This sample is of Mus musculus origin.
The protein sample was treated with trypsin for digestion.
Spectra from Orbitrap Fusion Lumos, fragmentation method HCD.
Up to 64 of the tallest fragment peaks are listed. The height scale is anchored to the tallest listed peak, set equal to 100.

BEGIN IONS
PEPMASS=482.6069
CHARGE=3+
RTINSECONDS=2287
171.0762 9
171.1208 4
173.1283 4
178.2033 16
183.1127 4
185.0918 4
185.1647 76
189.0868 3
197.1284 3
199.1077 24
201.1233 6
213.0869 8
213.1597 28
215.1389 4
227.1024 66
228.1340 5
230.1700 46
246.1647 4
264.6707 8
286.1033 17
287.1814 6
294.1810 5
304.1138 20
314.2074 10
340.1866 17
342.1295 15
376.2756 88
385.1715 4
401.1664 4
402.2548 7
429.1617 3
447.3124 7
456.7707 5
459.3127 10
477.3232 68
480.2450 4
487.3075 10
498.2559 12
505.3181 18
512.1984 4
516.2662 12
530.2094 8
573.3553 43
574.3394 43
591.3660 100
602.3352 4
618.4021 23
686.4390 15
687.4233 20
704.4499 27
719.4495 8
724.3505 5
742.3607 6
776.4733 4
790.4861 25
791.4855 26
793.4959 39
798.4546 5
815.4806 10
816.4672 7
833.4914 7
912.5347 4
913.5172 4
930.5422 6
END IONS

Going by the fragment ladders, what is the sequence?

Precursor m/z 482.6069 at 3+ works out to 1444.799 Da neutral mass.

y ladder from the C-terminus, baseline water + proton = 19.018:
y1 376.2756: +357.2578 = K(+229.16)
y2 477.3232: +101.0476 = T
y3 591.3660: +114.0428 = N
y4 704.4499: +113.0839 = L/I
y5 833.4914: +129.0415 = E
y6 930.5422: +97.0508 = P
MH+ minus the last y ion: 515.26 = a stretch of undetermined residues

The b series is read from the N-terminus and starts from a proton (1.007):
b2 213.1597: +212.1524 = possibly L/I + V
b3 314.2074: +101.0477 = T
b5 516.2662: +202.0588 = possibly A + M, or D + S
b7 742.3607: +226.0945 = possibly E + P

Result: {212.1524}T{202.0588}PELNTK[TMT6plex], incomplete where a mass is shown. L = Leu or Ile.

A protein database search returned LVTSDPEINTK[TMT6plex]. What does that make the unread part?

212.1524 Da is LV, whose residues add up to 212.152.
202.0588 Da is SD, whose residues add up to 202.059.
Peptide mass: 1444.798 Da (calculated).

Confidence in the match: very high
Identified fragments:
591.3660 y3
376.2756 y1
185.1647 a2
477.3232 y2
227.1024 int(PE)
230.1700 intact tag
574.3394 y3-NH3
573.3553 y3-H2O
213.1597 b2
704.4499 y4
199.1077 int(PE-CO)
687.4233 y4-NH3
304.1138 int(TSD)
286.1033 int(TSD-H2O)
340.1866 int(PEI)
342.1295 int(DPE)
686.4390 y4-H2O
498.2559 b5-H2O
516.2662 b5
459.3127 y2-H2O
815.4806 y5-H2O
314.2074 b3
171.0762 int(TS-H2O)
213.0869 int(DP)
833.4914 y5
816.4672 y5-NH3
742.3607 b7
930.5422 y6
287.1814 y3-H2O²⁺
201.1233 int(VT)
724.3505 b7-H2O
456.7707 y6-H2O²⁺
228.1340 int(IN)
913.5172 y6-NH3
183.1127 int(VT-H2O)
185.0918 int(DP-CO)
173.1283 int(VT-CO)
401.1664 int(TSDP)
912.5347 y6-H2O
189.0868 int(TS)
429.1617 int(SDPE)